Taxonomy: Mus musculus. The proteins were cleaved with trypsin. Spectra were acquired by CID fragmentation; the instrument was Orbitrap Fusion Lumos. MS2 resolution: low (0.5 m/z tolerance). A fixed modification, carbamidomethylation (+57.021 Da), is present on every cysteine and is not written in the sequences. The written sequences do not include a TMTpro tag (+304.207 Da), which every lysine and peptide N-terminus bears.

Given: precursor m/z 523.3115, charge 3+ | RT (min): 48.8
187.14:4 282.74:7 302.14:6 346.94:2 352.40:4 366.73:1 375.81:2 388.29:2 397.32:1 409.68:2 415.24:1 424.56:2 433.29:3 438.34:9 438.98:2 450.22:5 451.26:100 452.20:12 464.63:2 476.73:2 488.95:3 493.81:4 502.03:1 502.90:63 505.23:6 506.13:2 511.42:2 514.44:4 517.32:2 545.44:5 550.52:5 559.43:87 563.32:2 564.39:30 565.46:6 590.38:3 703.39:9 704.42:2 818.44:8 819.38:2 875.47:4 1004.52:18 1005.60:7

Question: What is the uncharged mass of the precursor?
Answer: 1566.913 Da, obtained as 3 × (m/z − 1.00728).

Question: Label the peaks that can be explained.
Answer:
y1 +K: 451.26
y2 +I: 564.39
y2++: 282.74
b3 +VDA: 590.38
b4 +L: 703.39
b4++: 352.40
b5 +D: 818.44
b6 +G: 875.47
b6++: 438.34
b7 +E: 1004.52
b7++: 502.90
b8++ +I: 559.43
b7-H2O++: 493.81
y1 isotope: 452.20
y2 isotope: 565.46
b4 isotope: 704.42
b5 isotope: 819.38
b7 isotope: 1005.60

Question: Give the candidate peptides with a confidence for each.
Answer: VDALDGEIK (0.99)